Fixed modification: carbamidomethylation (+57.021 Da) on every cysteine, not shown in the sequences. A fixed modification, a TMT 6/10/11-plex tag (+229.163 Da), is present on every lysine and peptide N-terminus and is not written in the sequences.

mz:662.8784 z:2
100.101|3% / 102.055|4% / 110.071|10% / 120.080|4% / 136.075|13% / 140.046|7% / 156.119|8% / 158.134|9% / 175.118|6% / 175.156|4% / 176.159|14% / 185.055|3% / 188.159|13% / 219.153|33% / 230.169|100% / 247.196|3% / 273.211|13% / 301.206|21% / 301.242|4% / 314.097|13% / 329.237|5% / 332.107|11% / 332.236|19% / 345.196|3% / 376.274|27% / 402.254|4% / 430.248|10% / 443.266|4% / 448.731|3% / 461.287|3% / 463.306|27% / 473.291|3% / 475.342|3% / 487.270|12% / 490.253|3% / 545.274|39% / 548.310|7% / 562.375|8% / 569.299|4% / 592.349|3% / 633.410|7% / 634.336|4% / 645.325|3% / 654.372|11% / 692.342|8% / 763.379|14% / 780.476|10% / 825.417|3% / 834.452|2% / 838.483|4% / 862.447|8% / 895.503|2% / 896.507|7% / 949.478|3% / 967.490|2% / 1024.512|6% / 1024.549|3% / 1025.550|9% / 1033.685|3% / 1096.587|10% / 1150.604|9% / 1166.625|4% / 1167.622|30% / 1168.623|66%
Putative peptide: AEDFAVSK - firm, 99%
PTMs: only the fixed ones; Formula: C54[13C]8H99N11[15N]2O18; Calculated mass: 1323.7440 Da; Mass error: -1.3 ppm; From protein: V-SNARE coiled-coil homology domain-containing protein (NEMVEDRAFT_v1g248457, A7T154); Position in protein: 31-38; Measured neutral mass: 1323.742 Da
Peak labels: 102.055 [imm. E], 120.080 [imm. F], 230.169 [cleaved tag], 273.211 [a1], 301.206 [b1], 376.274 [y1], 402.254 [a2], 430.248 [b2], 463.306 [y2], 545.274 [b3], 562.375 [y3], 633.410 [y4], 692.342 [b4], 763.379 [b5], 780.476 [y5], 834.452 [a6], 862.447 [b6], 895.503 [y6], 949.478 [b7], 1024.549 [y7]

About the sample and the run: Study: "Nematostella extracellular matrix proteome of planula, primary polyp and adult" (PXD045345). Organism: Nematostella vectensis. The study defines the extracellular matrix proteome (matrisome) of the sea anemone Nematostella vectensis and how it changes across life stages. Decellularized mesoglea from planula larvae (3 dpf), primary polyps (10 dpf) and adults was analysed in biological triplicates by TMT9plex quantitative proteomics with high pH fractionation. Sample conditions: material: decellularized mesoglea (extracellular matrix). Protease: trypsin. Spectra from Q Exactive.